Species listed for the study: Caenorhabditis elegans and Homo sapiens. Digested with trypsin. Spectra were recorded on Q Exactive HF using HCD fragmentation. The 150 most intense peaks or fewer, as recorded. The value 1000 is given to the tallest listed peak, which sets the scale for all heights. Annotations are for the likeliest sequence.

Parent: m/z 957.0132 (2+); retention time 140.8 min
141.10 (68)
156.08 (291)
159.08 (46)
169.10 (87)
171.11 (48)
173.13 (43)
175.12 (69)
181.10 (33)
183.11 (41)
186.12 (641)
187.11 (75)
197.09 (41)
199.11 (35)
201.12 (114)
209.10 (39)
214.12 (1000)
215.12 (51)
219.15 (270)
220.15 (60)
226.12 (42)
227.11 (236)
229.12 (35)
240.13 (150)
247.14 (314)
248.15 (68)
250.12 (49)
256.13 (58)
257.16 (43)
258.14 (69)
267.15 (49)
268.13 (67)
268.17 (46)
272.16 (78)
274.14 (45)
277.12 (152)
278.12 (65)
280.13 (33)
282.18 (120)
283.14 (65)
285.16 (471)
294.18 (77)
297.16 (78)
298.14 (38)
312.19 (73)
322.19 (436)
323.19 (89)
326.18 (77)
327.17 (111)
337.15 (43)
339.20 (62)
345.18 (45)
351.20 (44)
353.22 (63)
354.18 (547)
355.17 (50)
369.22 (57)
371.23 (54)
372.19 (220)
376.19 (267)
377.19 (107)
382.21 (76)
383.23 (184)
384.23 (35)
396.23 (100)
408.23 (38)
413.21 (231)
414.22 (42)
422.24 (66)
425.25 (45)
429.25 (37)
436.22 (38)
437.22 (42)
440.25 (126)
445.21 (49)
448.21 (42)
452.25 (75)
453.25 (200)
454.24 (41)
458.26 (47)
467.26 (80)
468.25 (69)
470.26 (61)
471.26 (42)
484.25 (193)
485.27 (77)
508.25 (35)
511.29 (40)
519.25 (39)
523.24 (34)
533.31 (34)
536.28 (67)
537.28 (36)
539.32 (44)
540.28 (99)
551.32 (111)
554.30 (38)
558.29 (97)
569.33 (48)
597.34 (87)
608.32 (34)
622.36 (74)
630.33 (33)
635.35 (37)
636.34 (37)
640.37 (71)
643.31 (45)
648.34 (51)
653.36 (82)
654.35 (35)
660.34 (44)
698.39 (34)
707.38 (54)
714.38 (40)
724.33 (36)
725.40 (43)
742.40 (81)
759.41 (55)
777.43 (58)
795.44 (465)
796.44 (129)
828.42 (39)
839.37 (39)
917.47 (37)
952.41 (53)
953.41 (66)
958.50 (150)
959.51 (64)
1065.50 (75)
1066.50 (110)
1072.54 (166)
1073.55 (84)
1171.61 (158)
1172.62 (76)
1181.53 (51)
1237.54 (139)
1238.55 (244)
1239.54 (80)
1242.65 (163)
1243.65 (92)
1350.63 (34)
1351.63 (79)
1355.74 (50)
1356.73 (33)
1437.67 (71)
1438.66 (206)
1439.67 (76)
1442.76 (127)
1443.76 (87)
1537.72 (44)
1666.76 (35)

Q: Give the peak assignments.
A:
y1: 156.08
y2: 227.11
y3: 326.18
y4: 413.21
y5: 484.25
y6: 597.34
y8: 795.44
y10: 1072.54
y11: 1171.61
y12: 1242.65
y13: 1355.74
y14: 1442.76
b2: 214.12
b3: 285.16
b4: 372.19
b5: 471.26
b6: 558.29
b8: 742.40
y2-H2O: 209.10
y8-H2O: 777.43
b2-NH3: 197.09
b3-H2O: 267.15
b3-NH3: 268.13
b4-H2O: 354.18
b5-H2O: 453.25
b6-H2O: 540.28
b7-H2O: 653.36
a2: 186.12
a3: 257.16
internal AS: 159.08
internal SV-H2O: 169.10
internal VA: 171.11
internal SL-CO: 173.13
internal PT-H2O: 181.10
internal SL-H2O: 183.11
internal SV: 187.11
internal PT: 199.11
internal SL: 201.12
internal VAS-H2O: 240.13
internal SVS-H2O: 256.13
internal VAS: 258.14
internal SLA: 272.16
internal SVS: 274.14
internal PTL-H2O: 294.18
internal PTL: 312.19
internal ASVS: 345.18
internal VSLA: 371.23
internal PTLA: 383.23
internal PTLAS: 470.26
internal PTLASV: 569.33
b2 M+1: 215.12
internal PTLA M+1: 384.23
y4 M+1: 414.22
y8 M+1: 796.44
y10 M+1: 1073.55
y11 M+1: 1172.62
y12 M+1: 1243.65
y13 M+1: 1356.73
y14 M+1: 1443.76

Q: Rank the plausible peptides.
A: NVASVSLAVNYPTLASVAH
Estimated confidence: 99%

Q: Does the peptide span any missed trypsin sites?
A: None present.